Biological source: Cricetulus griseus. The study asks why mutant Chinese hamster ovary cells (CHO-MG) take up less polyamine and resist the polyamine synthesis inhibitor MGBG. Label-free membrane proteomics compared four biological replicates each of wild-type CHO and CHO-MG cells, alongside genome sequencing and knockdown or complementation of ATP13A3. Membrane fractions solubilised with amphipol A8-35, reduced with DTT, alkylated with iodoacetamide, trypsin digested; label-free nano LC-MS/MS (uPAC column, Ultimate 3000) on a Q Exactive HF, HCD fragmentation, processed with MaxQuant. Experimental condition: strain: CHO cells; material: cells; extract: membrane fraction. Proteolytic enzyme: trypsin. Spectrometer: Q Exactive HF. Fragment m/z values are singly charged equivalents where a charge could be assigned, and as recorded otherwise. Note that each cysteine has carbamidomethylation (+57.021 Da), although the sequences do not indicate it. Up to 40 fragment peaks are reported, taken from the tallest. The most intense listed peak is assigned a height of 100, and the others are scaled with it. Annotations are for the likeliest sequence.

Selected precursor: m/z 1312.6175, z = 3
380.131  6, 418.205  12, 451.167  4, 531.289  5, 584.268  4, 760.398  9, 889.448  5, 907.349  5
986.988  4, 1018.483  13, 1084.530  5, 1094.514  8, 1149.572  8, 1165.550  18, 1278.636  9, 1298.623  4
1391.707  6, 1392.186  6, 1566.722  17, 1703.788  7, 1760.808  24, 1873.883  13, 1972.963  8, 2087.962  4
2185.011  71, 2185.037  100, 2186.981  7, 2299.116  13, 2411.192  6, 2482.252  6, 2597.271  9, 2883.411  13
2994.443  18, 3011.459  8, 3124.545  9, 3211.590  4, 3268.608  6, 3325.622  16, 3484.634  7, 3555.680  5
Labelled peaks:
418.205 → y4
531.289 → y5
760.398 → y7
889.448 → y8
1018.483 → y9
1165.550 → y10
1278.636 → y11
1566.722 → y13
1703.788 → y14
1760.808 → y15
1873.883 → y16
1972.963 → y17
986.988 → y17(2+)
2087.962 → y18
2185.037 → y19
1149.572 → y20(2+)
2411.192 → y21
2482.252 → y22
1298.623 → y23(2+)
1391.707 → y25(2+)
2883.411 → y26
3011.459 → y27
3124.545 → y28
3211.590 → y29
3268.608 → y30
3325.622 → y31
380.131 → b3
451.167 → b4
2994.443 → y27-NH3
907.349 → b9-H2O
Best hit: TMM[Oxidation]ACGGSIQTSVNALIPDVLGHCQLFEETQIGGER (0.55); else TM[Oxidation]MACGGSIQTSVNALIPDVLGHCQLFEETQIGGER (0.45)
The site of the modification is ambiguous.
Measured neutral mass: 3934.831 Da